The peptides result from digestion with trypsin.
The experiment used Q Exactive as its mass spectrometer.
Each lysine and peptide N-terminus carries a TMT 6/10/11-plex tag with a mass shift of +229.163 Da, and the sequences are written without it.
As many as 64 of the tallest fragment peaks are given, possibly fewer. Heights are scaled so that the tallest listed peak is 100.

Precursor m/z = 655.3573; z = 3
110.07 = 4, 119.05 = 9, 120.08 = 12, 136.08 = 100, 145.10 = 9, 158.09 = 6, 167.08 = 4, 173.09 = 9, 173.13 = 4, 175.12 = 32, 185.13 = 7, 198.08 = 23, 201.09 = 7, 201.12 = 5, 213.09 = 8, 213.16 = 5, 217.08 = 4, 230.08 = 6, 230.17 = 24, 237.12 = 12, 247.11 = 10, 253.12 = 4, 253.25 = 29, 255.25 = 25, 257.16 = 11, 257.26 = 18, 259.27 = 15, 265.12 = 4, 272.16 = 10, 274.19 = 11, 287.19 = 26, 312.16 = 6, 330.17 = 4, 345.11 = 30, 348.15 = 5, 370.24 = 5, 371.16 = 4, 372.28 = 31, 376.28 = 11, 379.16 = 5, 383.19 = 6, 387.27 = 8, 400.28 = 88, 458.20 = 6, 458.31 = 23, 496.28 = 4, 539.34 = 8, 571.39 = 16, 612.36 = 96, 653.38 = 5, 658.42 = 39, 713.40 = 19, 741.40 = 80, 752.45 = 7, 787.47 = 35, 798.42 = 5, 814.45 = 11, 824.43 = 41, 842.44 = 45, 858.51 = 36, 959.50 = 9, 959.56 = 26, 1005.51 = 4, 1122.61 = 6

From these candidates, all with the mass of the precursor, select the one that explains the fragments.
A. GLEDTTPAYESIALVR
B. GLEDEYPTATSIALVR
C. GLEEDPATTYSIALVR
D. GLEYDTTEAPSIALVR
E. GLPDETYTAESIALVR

E fits best.

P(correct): 99%
Ion assignments:
mz,ion
136.08,Imm-Y
145.10,internal-TA-CO
158.09,y1-NH3
173.09,internal-TA
173.13,internal-SI-CO
175.12,y1
185.13,internal-IA
201.09,internal-AE
201.12,internal-SI
213.09,internal-PD
213.16,internal-LV
217.08,internal-ES
230.17,tag ion
237.12,internal-TY-CO
247.11,internal-TY-H2O
257.16,y2-NH3
265.12,internal-TY
272.16,internal-SIA
274.19,y2
287.19,b1
312.16,internal-ESI-H2O
330.17,internal-ESI
370.24,y3-NH3
372.28,a2
387.27,y3
400.28,b2
458.31,y4
571.39,y5
612.36,b4
658.42,y6
713.40,a5
741.40,b5
787.47,y7
814.45,a6
824.43,b6-H2O
842.44,b6
858.51,y8
959.56,y9
1005.51,b7
1122.61,y10